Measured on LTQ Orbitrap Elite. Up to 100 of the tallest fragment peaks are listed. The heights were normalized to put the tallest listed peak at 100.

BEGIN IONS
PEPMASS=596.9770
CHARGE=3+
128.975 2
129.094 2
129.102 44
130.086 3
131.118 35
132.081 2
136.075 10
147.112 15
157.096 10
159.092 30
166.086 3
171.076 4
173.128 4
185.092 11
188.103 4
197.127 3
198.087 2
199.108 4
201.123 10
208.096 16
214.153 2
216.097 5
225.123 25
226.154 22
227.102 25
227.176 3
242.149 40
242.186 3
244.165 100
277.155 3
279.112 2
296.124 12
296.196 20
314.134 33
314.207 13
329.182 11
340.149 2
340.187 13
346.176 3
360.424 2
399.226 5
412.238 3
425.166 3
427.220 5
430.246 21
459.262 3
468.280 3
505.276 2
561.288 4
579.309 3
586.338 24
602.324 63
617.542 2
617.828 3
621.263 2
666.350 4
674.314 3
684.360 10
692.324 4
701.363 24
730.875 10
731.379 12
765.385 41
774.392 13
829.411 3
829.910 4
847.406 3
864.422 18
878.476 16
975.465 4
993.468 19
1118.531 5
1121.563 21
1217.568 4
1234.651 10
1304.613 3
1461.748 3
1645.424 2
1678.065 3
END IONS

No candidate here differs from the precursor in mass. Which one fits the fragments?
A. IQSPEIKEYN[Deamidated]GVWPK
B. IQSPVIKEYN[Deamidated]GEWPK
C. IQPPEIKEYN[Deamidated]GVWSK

IQSPEIKEYN[Deamidated]GVWPK, labeled A.

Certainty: high, 99%
Peak labels: 129.102 -> y(1)-H2O | 130.086 -> y(1)-NH3 | 136.075 -> Y immonium | 147.112 -> y(1) | 157.096 -> internal GV | 159.092 -> W immonium | 185.092 -> internal SP | 188.103 -> internal QS-CO | 198.087 -> internal QS-H2O | 199.108 -> internal PE-CO | 214.153 -> a(2) | 216.097 -> internal QS | 225.123 -> b(2)-NH3 | 226.154 -> y(2)-H2O | 227.102 -> internal PE | 242.149 -> b(2) | 242.186 -> internal IK | 244.165 -> y(2) | 296.124 -> internal SPE-H2O | 314.134 -> internal SPE | 329.182 -> b(3) | 340.187 -> internal PEI | 412.238 -> y(3)-H2O | 427.220 -> internal SPEI | 430.246 -> y(3) | 468.280 -> internal PEIK | 561.288 -> y(9)++ | 586.338 -> y(5) | 617.828 -> y(10)++ | 701.363 -> y(6) | 730.875 -> y(12)++ | 731.379 -> y(12)++ M+1 | 765.385 -> y(13)-H2O++ | 774.392 -> y(13)++ | 829.411 -> y(14)-H2O++ | 829.910 -> y(14)-NH3++ | 847.406 -> y(7)-NH3 | 864.422 -> y(7) | 975.465 -> y(8)-H2O | 993.468 -> y(8) | 1121.563 -> y(9) | 1234.651 -> y(10)